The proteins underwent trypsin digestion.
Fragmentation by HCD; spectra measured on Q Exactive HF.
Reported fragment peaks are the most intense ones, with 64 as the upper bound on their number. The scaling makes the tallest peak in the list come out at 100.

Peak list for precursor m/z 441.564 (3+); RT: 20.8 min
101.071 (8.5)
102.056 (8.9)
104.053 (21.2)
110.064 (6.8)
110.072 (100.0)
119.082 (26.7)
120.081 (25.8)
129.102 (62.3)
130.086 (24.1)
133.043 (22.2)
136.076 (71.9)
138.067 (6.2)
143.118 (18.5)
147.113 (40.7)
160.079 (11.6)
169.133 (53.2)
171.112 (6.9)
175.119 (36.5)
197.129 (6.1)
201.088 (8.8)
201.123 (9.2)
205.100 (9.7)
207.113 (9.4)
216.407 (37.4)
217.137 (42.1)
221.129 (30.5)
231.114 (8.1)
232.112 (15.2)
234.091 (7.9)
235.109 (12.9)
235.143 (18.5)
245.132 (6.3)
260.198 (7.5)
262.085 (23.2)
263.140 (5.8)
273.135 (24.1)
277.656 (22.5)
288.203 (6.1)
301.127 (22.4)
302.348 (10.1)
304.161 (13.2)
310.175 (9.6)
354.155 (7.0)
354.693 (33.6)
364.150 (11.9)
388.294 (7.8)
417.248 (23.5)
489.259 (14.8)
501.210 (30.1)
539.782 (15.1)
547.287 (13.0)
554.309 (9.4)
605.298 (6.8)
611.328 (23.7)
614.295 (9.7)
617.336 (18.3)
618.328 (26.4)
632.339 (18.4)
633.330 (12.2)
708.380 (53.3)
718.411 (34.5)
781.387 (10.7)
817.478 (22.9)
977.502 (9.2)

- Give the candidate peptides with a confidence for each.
  IMTC[Carbamidomethyl]VTNDKIK
Certainty: 99%

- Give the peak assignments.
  {"immonium M": 104.053, "y1-H2O": 129.102, "y1-NH3": 130.086, "immonium C(cam)": 133.043, "y1": 147.113, "a2": 217.137, "b2": 245.132, "y2": 260.198, "y3": 388.294, "y8^2": 489.259, "y9^2": 539.782, "y10^2": 605.298, "y6": 718.411, "y7": 817.478, "y8": 977.502}
Probably co-isolated: HYAEIPGHIER [z=3] - y1 175.119, y2 304.161, y3 417.248, b4 501.210, y4 554.309, y5 611.328, b5 614.295, y6 708.380